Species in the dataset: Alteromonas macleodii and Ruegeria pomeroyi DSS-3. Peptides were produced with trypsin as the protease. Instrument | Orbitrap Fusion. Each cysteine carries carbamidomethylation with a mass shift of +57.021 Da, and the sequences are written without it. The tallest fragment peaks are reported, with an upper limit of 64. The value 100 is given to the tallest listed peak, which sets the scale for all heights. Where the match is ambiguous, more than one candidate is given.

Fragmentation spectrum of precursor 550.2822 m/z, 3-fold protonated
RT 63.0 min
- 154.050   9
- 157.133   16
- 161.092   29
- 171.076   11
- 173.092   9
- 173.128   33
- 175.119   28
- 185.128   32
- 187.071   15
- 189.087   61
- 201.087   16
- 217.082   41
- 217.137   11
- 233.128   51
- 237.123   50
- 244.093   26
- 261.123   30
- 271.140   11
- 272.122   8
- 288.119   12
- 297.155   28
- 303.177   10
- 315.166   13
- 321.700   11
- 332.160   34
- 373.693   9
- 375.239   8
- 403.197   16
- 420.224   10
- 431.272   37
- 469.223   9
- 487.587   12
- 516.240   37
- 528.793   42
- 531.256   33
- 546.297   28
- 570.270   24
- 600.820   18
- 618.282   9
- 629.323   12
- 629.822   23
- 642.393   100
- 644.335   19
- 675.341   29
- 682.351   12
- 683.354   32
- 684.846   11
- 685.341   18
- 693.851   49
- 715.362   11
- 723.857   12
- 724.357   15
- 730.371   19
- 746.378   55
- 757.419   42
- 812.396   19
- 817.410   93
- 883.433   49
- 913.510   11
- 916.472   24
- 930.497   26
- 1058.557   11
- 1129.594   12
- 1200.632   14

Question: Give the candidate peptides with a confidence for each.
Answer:
1) STPYAAQLAAEDAGRK, near certain

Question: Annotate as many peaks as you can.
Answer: 161.092 is a2 | 171.076 is b2-H2O | 189.087 is b2 | 244.093 is internal-DAG | 271.140 is internal-AAQ | 272.122 is internal-AAE | 332.160 is internal-PYA | 373.693 is y7++ | 403.197 is internal-PYAA | 431.272 is y4 | 487.587 is y14+++ | 531.256 is internal-PYAAQ | 546.297 is y5 | 600.820 is y12++ | 644.335 is internal-PYAAQL | 675.341 is y6 | 682.351 is y13++ | 746.378 is y7 | 817.410 is y8 | 930.497 is y9 | 1058.557 is y10 | 1129.594 is y11 | 1200.632 is y12
Further peaks fit a co-eluting peptide: LAVSTLPEDR (2+), giving 175.119 is y1 | 185.128 is b2 | 516.240 is y4 | 629.323 is y5 | 730.371 is y6 | 916.472 is y8